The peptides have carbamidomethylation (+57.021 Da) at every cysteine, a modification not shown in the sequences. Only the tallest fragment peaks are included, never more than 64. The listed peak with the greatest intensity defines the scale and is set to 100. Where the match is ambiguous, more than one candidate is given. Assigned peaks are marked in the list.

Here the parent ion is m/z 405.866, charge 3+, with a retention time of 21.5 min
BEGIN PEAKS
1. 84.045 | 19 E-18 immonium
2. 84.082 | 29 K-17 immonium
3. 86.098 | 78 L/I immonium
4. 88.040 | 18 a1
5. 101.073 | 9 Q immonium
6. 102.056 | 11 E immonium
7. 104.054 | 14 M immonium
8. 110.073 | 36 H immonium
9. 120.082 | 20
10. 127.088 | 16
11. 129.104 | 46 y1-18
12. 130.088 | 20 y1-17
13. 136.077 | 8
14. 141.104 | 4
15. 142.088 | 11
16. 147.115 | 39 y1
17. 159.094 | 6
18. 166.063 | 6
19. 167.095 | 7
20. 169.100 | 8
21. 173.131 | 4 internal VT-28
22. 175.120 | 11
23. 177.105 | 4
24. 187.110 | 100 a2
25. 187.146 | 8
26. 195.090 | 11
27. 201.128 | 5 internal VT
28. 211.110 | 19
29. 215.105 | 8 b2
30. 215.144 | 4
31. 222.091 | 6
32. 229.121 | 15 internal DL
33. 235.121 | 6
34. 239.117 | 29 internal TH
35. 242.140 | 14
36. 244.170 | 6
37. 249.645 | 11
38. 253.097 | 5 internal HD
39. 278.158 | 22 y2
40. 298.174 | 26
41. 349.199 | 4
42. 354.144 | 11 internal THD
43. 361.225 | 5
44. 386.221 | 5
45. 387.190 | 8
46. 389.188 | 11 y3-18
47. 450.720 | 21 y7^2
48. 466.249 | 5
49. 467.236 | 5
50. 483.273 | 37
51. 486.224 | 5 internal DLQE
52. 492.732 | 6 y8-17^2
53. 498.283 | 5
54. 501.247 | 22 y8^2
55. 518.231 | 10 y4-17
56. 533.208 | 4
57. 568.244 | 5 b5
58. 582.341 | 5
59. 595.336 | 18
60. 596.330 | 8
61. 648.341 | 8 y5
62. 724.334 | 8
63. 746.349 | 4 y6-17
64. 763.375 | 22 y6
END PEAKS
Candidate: DVTHDLQEMK
Assignment confidence: confident
Close rivals: none found
Modified residues: none | Calculated mass: 1214.5601 Da | Matched intensity: 66% | Observed mass: 1214.576 Da

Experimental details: organism=Homo sapiens. Recorded for this sample: strain: HK-2; material: cells; treatment: sodium oxalate. The protease here was trypsin. Which instrument and fragmentation? Q Exactive and HCD.